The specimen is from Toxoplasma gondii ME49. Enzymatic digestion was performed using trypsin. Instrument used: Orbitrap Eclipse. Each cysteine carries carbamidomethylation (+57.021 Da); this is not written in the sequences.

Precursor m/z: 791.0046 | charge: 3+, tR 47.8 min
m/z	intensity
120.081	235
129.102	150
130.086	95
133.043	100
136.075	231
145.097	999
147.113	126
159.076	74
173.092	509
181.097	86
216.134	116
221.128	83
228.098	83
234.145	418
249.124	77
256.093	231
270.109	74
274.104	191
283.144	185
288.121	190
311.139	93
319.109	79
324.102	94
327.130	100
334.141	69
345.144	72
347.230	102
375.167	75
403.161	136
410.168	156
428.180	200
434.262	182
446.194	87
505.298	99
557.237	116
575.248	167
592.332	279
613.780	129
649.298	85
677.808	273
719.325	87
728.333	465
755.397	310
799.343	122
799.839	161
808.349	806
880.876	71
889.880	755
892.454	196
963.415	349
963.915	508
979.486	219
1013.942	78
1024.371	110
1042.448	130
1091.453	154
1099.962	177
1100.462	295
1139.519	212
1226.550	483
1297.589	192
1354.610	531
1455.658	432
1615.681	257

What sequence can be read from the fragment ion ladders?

Precursor neutral mass is 2369.992 Da (m/z 791.0046, charge state 3+).

Stepping through the y ions from the C-terminus, beginning from water plus a proton (19.018):
y1 147.113: +128.095 = K
y2 234.145: +87.032 = S
y3 347.230: +113.085 = L/I
y4 434.262: +87.032 = S
y5 505.298: +71.036 = A
y6 592.332: +87.034 = S
y7 755.397: +163.065 = Y
y8 892.454: +137.057 = H
y9 979.486: +87.032 = S
y10 1139.519: +160.033 = C(+57.02)
y11 1226.550: +87.031 = S
y12 1297.589: +71.039 = A
y13 1354.610: +57.021 = G
y14 1455.658: +101.048 = T
y15 1615.681: +160.023 = C(+57.02)
Gap between the last y ion and the whole peptide (MH+): 755.32 = a gap of unknown composition

b series from the N-terminal end, starting value H+ (1.007):
b2 173.092: +172.085 = a gap that may be A + T (this step gives no order)
b3 288.121: +115.029 = D
b4 345.144: +57.023 = G
b5 446.194: +101.050 = T

b 446.194 plus y 1615.681 differs from the neutral mass plus two protons by 310.13 = a gap that may be F + Y (this step gives no order)

Sequence with mass gaps: [172.085]DGT[310.13]CTGASCSHYSASLSK. Each L may be isoleucine.

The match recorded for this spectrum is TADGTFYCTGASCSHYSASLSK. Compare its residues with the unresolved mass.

TA accounts for the 172.085 gap (calc. 172.085).
FY accounts for the 310.13 gap (calc. 310.132).
The whole peptide comes to 2369.989 Da, against 2369.992 measured.

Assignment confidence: 99%
Fragment annotation:
imm. F: 120.08
y1-H2O: 129.10
y1-NH3: 130.09
imm. C(cam): 133.04
imm. Y: 136.08
a2: 145.10
y1: 147.11
GT internal: 159.08
b2: 173.09
y2-H2O: 216.13
TF-CO internal: 221.13
y2: 234.15
TF internal: 249.12
DGT-H2O internal: 256.09
b3-H2O: 270.11
DGT internal: 274.10
FY-CO internal: 283.14
b3: 288.12
FY internal: 311.14
CTG internal: 319.11
YC internal: 324.10
b4-H2O: 327.13
b4: 345.14
y3: 347.23
b5-H2O: 428.18
y4: 434.26
b5: 446.19
y5: 505.30
b6-H2O: 575.25
y6: 592.33
y11^2+: 613.78
y12^2+: 649.30
y13^2+: 677.81
y14-H2O^2+: 719.33
y14^2+: 728.33
y7: 755.40
y15-H2O^2+: 799.34
y15-NH3^2+: 799.84
y15^2+: 808.35
y16-H2O^2+: 880.88
y16^2+: 889.88
y8: 892.45
y17^2+: 963.42
y17^2+ 13C: 963.92
y9: 979.49
y18^2+: 1013.94
y19^2+: 1042.45
y20-NH3^2+: 1091.45
y20^2+: 1099.96
y20^2+ 13C: 1100.46
y10: 1139.52
y11: 1226.55
y12: 1297.59
y13: 1354.61
y14: 1455.66
y15: 1615.68